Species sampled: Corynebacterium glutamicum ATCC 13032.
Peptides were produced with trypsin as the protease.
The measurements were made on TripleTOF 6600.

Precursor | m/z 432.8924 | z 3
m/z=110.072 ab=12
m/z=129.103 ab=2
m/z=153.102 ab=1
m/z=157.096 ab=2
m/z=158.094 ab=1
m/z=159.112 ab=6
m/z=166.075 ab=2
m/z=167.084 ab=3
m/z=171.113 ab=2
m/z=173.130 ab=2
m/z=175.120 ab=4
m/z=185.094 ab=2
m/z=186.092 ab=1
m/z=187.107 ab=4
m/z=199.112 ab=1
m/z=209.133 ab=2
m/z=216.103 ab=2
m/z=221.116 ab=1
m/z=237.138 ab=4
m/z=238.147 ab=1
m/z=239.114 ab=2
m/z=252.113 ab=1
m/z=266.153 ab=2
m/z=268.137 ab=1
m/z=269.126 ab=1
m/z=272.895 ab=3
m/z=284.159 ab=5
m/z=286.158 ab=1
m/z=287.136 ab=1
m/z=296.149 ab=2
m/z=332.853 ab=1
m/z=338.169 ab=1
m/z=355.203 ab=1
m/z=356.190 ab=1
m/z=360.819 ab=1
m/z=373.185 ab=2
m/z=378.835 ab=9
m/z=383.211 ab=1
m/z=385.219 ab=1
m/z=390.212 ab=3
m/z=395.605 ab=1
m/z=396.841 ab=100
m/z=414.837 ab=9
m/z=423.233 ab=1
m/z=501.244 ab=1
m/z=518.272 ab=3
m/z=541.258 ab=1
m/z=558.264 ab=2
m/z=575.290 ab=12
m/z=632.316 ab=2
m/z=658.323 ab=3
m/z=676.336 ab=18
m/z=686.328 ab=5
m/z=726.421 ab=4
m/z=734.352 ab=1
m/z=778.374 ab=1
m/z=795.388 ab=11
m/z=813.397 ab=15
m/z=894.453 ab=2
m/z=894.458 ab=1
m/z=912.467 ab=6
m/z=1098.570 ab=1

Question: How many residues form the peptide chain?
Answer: Number of residues: 12.

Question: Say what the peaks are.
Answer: immonium H = 110.072, y1-17 = 158.094, a2 = 171.113, y1 = 175.120, internal PSV-18 = 266.153, internal TGQ-18 = 269.126, internal PSV = 284.159, internal TGQ = 287.136, y3-17 = 373.185, y3 = 390.212, internal SVVH = 423.233, y4-17 = 501.244, y4 = 518.272, y5-17 = 558.264, y5 = 575.290, y6-18 = 658.323, y6 = 676.336, y7-18 = 795.388, y7 = 813.397, y8-18 = 894.453, y8 = 912.467, y10 = 1098.570

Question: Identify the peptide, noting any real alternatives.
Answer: TPSVVHTGQSQR [99%]

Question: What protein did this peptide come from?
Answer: Uncharacterized protein (Cgl2722, Q8NM58), residues 407 to 418.

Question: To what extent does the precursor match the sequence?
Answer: Taking 432.8933 as the calculated m/z, the error equals -2.2 ppm.